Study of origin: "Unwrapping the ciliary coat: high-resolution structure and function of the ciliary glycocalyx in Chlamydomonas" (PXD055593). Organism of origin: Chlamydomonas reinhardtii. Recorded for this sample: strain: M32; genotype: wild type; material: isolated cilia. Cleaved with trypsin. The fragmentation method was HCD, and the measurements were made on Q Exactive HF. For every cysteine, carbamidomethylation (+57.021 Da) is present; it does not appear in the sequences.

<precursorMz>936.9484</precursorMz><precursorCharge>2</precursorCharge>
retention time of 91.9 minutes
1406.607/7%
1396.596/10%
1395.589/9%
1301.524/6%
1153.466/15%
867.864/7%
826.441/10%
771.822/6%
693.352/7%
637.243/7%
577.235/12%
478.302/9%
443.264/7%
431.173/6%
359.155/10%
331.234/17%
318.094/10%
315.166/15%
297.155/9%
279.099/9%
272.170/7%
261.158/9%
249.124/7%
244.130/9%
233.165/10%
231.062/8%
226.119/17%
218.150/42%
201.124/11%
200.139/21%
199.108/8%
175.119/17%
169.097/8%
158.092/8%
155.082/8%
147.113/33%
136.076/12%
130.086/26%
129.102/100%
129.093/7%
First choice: KADKDYDDSDLEFLAK
Estimated confidence: confident
Molecular formula: C82H125N19O31 | Intensity explained: 74%
Marked peaks: [(147.113, "y1"), (218.150, "y2"), (331.234, "y3"), (478.302, "y4"), (200.139, "b2"), (315.166, "b3"), (443.264, "b4"), (1153.466, "b10"), (577.235, "b10 2+"), (1395.589, "b12"), (129.102, "y1-H2O"), (130.086, "y1-NH3"), (201.124, "y2-NH3"), (297.155, "b3-H2O"), (231.062, "internal DD"), (233.165, "internal FL-CO"), (244.130, "internal DK"), (261.158, "internal FL"), (279.099, "internal DY"), (318.094, "internal DDS"), (359.155, "internal DKD"), (136.076, "immonium Y"), (1396.596, "b12 isotope")]